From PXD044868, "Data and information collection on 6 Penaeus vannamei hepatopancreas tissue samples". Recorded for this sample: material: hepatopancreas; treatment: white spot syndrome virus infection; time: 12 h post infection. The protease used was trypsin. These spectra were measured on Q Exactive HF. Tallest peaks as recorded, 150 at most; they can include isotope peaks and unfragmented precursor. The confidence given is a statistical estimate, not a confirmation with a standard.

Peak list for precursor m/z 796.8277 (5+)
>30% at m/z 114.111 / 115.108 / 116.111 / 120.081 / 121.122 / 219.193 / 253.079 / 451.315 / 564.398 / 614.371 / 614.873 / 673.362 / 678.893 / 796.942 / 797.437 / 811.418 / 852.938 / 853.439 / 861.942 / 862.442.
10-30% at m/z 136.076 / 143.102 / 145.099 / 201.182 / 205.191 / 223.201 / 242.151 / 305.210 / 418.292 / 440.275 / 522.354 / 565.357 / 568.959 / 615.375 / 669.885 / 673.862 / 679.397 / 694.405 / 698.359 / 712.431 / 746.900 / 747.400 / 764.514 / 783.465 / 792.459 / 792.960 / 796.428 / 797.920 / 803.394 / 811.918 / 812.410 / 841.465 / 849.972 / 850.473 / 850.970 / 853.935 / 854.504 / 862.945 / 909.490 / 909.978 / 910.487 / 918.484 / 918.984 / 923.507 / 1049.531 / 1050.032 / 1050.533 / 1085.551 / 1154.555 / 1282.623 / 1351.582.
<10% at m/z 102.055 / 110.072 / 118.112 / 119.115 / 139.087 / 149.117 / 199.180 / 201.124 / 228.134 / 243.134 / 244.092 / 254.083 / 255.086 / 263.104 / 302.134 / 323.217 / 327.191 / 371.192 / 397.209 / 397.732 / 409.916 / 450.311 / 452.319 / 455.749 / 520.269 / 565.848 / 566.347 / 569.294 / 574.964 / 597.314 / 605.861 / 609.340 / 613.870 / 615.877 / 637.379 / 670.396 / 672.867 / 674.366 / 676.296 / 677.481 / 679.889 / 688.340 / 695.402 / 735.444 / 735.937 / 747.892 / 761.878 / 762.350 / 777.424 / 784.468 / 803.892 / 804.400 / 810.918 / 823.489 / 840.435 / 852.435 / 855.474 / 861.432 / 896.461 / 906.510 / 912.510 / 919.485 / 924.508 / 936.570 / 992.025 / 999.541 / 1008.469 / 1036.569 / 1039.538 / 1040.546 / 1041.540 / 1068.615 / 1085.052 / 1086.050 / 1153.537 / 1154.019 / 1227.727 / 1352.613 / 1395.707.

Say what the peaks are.
614.371 y8^2, 451.315 y1, 614.873 y8^2 iso1, 861.942 b9^2, 852.938 b9-H2O^2, 678.893 y9^2, 673.362 b6^2, 853.439 b9-H2O^2 iso1, 114.111 reporter ion, 811.418 b8^2, 121.122 reporter ion, 116.111 reporter ion, 115.108 reporter ion, 862.442 b9^2 iso1, 849.972 y12^2, 811.918 b8^2 iso1, 679.397 y9^2 iso1, 673.862 b6^2 iso1, 1049.531 b12^2, 850.473 y12^2 iso1, 746.900 b7^2, 918.484 b10^2, 747.400 b7^2 iso1, 615.375 y8^2 iso2, 305.210 intact tag, 792.459 y11^2, 1050.032 b12^2 iso1, 841.465 y12-NH3^2, 910.487 b10-NH3^2 iso1, 918.984 b10^2 iso1, 853.935 b9-H2O^2 iso2, 862.945 b9^2 iso2, 136.076 immonium Y, 1085.551 b13^2 iso1, 909.978 b10-NH3^2, 850.970 y12^2 iso2, 1050.533 b12^2 iso2, 669.885 y9-H2O^2, 792.960 y11^2 iso1, 452.319 y1 iso1, 228.134 internal-NI, 263.104 internal-FD, 118.112 reporter ion, 906.510 y13^2, 1085.052 b13^2, 102.055 immonium E, 565.848 y7^2, 119.115 reporter ion, 409.916 y8^3, 566.347 y7^2 iso1, 919.485 b10^2 iso2, 1086.050 b13^2 iso2, 243.134 internal-IE, 674.366 b6^2 iso2, 999.541 y15^2, 605.861 y8-NH3^2, 1227.727 y8, 615.877 y8^2 iso3, 992.025 b11^2

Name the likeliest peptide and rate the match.
[iTRAQ8plex]-K[iTRAQ8plex]SDNYEFETLFDALDNIEPPTRPLDK[iTRAQ8plex]
Confidence: 98%

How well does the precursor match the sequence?
m/z (calc) = 796.8269; error = +1.0 ppm.

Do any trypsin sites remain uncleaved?
The missed-cleavage count is 1, with no cut after K1.